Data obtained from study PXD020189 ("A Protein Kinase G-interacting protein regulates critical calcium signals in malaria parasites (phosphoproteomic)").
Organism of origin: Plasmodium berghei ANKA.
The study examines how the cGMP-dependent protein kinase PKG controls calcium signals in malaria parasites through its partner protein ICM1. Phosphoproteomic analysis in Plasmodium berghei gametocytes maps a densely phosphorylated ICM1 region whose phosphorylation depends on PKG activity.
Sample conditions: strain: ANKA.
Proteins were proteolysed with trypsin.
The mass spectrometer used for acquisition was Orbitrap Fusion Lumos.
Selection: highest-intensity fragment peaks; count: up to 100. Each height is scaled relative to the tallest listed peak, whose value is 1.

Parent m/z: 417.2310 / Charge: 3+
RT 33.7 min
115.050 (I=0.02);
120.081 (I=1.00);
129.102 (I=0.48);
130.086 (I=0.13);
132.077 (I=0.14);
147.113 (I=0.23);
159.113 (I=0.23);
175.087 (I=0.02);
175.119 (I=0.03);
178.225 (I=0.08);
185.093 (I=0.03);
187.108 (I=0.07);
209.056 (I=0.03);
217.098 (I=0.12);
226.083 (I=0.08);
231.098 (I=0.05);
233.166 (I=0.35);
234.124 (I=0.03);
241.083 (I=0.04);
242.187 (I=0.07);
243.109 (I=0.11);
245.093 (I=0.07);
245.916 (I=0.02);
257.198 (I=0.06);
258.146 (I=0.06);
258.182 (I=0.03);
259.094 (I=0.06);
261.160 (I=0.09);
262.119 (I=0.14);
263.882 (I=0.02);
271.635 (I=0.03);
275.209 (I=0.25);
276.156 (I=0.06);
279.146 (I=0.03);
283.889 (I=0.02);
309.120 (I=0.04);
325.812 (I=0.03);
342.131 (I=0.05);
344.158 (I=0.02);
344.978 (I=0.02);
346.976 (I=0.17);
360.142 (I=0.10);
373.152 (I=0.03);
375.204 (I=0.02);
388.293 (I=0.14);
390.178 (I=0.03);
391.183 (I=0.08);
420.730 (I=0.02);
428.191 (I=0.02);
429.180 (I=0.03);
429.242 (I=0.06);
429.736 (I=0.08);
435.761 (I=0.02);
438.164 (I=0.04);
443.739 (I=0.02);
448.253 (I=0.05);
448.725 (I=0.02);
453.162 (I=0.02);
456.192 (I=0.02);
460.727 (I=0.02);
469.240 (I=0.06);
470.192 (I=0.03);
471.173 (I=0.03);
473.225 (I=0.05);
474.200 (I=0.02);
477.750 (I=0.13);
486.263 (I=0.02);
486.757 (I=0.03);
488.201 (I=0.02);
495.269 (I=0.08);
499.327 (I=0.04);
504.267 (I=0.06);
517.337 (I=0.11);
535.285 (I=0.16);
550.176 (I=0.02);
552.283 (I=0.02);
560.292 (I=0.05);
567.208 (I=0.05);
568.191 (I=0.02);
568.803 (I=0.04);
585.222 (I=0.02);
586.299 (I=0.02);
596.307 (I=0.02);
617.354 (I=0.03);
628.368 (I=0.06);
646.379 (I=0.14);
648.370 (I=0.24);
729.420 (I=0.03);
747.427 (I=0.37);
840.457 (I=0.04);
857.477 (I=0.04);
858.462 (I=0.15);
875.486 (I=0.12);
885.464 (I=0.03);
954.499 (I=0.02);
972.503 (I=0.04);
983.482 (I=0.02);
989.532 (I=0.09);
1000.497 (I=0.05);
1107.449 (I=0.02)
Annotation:
y1 147.113
y2 275.209
y3 388.293
y4 517.337
y5 646.379
y6 747.427
y7 875.486
y8 989.532
y8^2+ 495.269
y9^2+ 568.803
b2 261.160
b3 375.204
y1-H2O 129.102
y1-NH3 130.086
y2-H2O 257.198
y2-NH3 258.182
y4-H2O 499.327
y5-H2O 628.368
y6-H2O 729.420
y7-H2O 857.477
y7-NH3 858.462
y7-H2O^2+ 429.242
y7-NH3^2+ 429.736
y8-NH3 972.503
y8-H2O^2+ 486.263
y8-NH3^2+ 486.757
y9-NH3^2+ 560.292
b5-H2O 586.299
a2 233.166
int. TE 231.098
int. FN-CO 234.124
int. EE-H2O 241.083
int. IK 242.187
int. NQ 243.109
int. EE 259.094
int. FN 262.119
int. TEE-H2O 342.131
int. NQT 344.158
int. TEE 360.142
int. FNQ 390.178
int. TEEI 473.225
int. QTEE 488.201
immonium F 120.081
Hits: {"IFNQTEEIKK": "near certain, 99%"}
Modified residues: none
Molecular formula: C56H92N14O18
Calculated monoisotopic mass: 1248.6714 Da
Precursor mass error: -0.2 ppm
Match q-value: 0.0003
From protein: Structural maintenance of chromosomes protein 1, putative (PBANKA_0917500, A0A509APU6)
Species: Plasmodium berghei
Measured neutral mass: 1248.671 Da
Order not shown by the fragments: none